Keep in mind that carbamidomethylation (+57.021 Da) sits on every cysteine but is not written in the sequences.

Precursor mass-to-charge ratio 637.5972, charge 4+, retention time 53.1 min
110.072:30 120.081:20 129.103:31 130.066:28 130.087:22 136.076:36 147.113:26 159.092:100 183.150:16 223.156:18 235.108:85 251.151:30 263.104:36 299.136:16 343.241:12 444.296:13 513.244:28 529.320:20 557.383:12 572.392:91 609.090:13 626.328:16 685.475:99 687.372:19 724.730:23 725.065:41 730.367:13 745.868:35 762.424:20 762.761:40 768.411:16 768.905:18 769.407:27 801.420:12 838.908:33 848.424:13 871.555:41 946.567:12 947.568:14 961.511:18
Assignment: DFLHIKEKYSNDWWIGRLVK (prob. 99%)
Mods: none
Calculated mass: 2546.3434 Da
Precursor mass error: +6.4 ppm
Bond coverage: 12 of 19
Source protein: Voltage-dependent L-type calcium channel subunit beta-3 (CACNB3, P54284)
Protein positions: 91-110
Residues whose order the peaks leave open: D1-F2, K6-K8, S10-D12, G16-R17, L18-V19
Ions assigned: 159.092 W immonium; 685.475 y(6); 572.392 y(5); 235.108 a(2); 725.065 y(17)^3+ isotope; 871.555 y(7); 762.761 y(18)^3+ isotope; 136.076 Y immonium; 263.104 b(2); 745.868 b(12)^2+; 838.908 b(13)^2+; 129.103 y(1)-18; 110.072 H immonium; 251.151 int. LH; 513.244 b(4); 769.407 y(12)^2+ isotope; 147.113 y(1); 724.730 y(17)^3+; 130.087 y(1)-17; 762.424 y(18)^3+; 120.081 F immonium; 529.320 y(8)^2+; 687.372 y(11)^2+; 961.511 y(15)^2+; 768.905 y(12)^2+; 223.156 int. LH-28; 626.328 b(5); 730.367 b(17)^3+; 343.241 y(6)^2+

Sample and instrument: Origin (species): Homo sapiens. Enzyme: trypsin. Fragmentation type: HCD.